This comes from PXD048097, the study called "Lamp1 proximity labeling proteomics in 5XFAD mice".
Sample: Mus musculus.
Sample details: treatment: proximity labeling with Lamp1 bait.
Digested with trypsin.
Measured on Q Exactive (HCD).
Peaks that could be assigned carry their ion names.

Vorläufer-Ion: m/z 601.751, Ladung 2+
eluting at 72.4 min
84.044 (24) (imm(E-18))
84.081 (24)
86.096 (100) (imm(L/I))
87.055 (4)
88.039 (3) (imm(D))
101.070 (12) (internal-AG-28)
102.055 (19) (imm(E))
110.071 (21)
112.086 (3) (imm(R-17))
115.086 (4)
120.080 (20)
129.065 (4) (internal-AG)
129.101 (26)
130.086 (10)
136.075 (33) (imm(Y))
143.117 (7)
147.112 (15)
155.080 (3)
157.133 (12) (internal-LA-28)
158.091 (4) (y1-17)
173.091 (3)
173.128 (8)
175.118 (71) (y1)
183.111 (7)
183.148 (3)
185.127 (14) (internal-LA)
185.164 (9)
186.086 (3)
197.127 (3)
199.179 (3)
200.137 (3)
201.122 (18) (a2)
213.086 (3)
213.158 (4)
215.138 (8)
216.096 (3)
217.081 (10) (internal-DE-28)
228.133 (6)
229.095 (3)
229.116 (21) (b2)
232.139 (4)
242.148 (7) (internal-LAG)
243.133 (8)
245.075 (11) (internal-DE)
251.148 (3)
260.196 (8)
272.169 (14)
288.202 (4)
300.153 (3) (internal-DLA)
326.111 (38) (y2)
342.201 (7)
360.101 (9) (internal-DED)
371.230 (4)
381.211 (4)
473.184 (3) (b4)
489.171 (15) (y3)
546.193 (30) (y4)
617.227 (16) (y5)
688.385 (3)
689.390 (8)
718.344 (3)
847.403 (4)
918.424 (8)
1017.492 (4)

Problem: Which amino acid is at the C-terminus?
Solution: Arginine, symbol R.

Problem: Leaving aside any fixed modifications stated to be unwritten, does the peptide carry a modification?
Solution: Yes, record trioxidation on C9.

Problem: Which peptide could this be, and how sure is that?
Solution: LDEDLAGYC(triox)R
How sure: probable, 90%

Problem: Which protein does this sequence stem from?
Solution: 2',3'-cyclic-nucleotide 3'-phosphodiesterase (Cnp, P16330), residues 103 to 112.

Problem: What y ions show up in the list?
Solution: y1, y2, y3, y4 and y5.

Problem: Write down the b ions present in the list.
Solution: b2 and b4.

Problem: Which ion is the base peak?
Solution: The identity of the m/z 86.096 peak is imm(L/I): the immonium ion of leucine or isoleucine.